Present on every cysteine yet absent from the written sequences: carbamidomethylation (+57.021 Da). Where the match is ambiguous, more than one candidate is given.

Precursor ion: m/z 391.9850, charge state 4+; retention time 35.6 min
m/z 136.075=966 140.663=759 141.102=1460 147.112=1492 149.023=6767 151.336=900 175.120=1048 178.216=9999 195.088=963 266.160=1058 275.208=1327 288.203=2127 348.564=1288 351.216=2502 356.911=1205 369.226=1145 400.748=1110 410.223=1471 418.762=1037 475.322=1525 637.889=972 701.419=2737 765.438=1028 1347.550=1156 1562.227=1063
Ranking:
1) KHGSK(+114.04)LVPESLKK, 95%
Modified residues: a diglycine remnant of ubiquitin on K5 | Elemental formula: C69H121N21O20 | Precursor error: +0.8 ppm | Share of listed intensity explained: 27% | Cleavages seen: 6 of 12 | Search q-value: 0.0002 | From protein: Spartin (SPART, Q8N0X7) | Location: 515-527 | Stretches of unproven order: K1-H2, G3-L6, P8-E9, S10-L11
Fragment matches: 701.419 is y6, 351.216 is y6 2+, 475.322 is y4, 147.112 is y1, 275.208 is y2, 400.748 is y7 2+, 266.160 is b2, 765.438 is b6

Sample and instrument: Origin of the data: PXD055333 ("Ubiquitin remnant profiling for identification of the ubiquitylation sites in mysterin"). Derived from Homo sapiens. Experimental condition: strain: HEK293T; material: cells; extract: K-ε-GG ubiquitin remnant peptide enrichment. The protease here was trypsin. The spectra come from Orbitrap Fusion Lumos, and fragmentation was by HCD.